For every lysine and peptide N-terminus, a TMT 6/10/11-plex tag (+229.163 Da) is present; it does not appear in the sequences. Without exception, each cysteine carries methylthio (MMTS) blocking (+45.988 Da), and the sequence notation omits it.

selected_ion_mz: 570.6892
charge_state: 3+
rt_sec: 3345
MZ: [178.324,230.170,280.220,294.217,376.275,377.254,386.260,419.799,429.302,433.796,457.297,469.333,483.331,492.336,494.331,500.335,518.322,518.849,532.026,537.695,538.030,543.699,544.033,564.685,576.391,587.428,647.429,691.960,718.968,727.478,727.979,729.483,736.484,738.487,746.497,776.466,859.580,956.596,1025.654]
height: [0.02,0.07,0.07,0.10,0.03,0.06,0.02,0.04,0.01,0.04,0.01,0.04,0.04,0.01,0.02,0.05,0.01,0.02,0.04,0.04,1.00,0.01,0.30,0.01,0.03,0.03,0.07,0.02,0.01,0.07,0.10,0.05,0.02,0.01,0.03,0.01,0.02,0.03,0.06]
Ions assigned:
576.391 → y3
647.429 → y4
746.497 → y5
859.580 → y6
587.428 → b1
294.217 → b1++
1025.654 → y8-H3PO4
377.254 → b3-H3PO4++
433.796 → b4-H3PO4++
483.331 → b5-H3PO4++
518.849 → b6-H3PO4++
538.030 → prec-H3PO4+++
564.685 → prec-H2O+++
230.170 → tag ion
Candidate: KPS(ph)LVASKL
Estimated probability: 0.99
Monoisotopic mass: 1709.0461 Da
Precursor error: -0.2 ppm
Share of listed intensity explained: 60%
Bond coverage: 5 of 8
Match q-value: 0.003
Source protein: cAMP-regulated phosphoprotein 19 (Arpp19, P56212)
Position in protein: 102-110
Protein's organism: Mus musculus
Measured neutral mass: 1709.046 Da
Order taken from the database: P2-S3, S7-L9

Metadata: The sample analysed here came from Mus musculus. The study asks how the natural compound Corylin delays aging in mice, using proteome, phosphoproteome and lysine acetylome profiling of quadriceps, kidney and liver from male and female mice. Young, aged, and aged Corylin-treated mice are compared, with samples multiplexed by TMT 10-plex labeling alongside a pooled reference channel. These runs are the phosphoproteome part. Sample details: strain: C57BL/6J; material: quadriceps muscle; extract: TiO2 phosphopeptide enrichment (acetyl-lysine flow-through); sex: female; mixed groups: young, aged, aged + Corylin, pooled reference. The protease here was trypsin. Instrument = Orbitrap Fusion Lumos.